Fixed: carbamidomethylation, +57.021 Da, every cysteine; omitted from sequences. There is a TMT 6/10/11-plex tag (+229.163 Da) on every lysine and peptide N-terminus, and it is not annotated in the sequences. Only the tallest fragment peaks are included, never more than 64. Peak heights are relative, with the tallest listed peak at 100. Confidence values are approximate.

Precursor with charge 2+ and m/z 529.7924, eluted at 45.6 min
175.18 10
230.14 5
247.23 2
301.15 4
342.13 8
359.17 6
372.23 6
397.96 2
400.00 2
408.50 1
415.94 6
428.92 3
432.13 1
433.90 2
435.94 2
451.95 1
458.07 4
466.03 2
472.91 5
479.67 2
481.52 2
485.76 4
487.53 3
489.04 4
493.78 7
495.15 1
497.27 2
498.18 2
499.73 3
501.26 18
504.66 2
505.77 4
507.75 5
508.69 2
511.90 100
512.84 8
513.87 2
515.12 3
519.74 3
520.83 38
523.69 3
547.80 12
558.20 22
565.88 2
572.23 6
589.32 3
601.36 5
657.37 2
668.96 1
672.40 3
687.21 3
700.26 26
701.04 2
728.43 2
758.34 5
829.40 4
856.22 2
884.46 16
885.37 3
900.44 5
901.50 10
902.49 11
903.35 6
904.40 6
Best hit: AAEAQPSR (confidence 98%)
Molecular formula: C41[13C]4H76N13[15N]O15; Calculated monoisotopic mass: 1057.5719 Da; Mass error: -1.6 ppm; Share of listed intensity explained: 38%; Bonds covered: 6 of 7; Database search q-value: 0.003; Residues whose order the peaks leave open: P6-S7
Labelled peaks: 175.18 -> y1, 301.15 -> b1, 342.13 -> y3-NH3, 359.17 -> y3, 372.23 -> b2, 501.26 -> b3, 520.83 -> precursor-H2O²⁺, 558.20 -> y5, 572.23 -> b4, 672.40 -> a5, 700.26 -> b5, 758.34 -> y7, 884.46 -> b7, 885.37 -> b7 iso1

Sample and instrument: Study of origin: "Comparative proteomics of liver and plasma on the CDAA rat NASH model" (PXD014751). This sample is of Rattus norvegicus origin. The sample: strain: Han Wistar (RjHan:WI); time: 12 weeks on diet; diet: CDAA and CSAA animals mixed in one TMT plex. The proteins underwent trypsin digestion. Spectra from Orbitrap Fusion Lumos, fragmentation method CID. Fragments were measured at unit resolution, so match them within 0.5 m/z.